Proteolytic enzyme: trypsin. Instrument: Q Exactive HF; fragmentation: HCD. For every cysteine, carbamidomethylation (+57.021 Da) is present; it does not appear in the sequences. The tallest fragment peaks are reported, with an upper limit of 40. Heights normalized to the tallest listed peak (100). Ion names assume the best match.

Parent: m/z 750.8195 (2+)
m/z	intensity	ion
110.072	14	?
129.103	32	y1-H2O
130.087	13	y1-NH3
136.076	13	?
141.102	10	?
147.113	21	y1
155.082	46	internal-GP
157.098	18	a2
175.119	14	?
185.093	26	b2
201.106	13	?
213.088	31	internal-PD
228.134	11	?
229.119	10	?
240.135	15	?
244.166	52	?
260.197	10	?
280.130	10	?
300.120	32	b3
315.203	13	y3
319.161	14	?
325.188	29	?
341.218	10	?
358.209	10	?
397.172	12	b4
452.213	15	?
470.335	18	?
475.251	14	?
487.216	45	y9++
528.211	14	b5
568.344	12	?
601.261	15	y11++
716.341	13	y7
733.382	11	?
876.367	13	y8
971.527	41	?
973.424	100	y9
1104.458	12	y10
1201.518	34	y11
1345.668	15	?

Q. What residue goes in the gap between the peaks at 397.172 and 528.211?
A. Taking the difference yields 131.039, in agreement with methionine (M), residue mass 131.040.

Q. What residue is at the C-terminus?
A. Lysine, written K.

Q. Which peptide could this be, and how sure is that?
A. SPDPMPCGPSCPAK (99%)

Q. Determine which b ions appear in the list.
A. b2, b3, b4 and b5.

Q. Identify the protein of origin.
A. Collagen alpha-1(I) chain-like (LOC116293465, A0A6P8HLZ0, Actinia tenebrosa), residues 1107 to 1120.

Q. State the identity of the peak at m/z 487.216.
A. Peak m/z 487.216 -> y9++: the last 9 residues (PCGPSCPAK), charge 2+.

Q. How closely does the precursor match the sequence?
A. With a calculated m/z of 750.8176, the error comes to +2.5 ppm.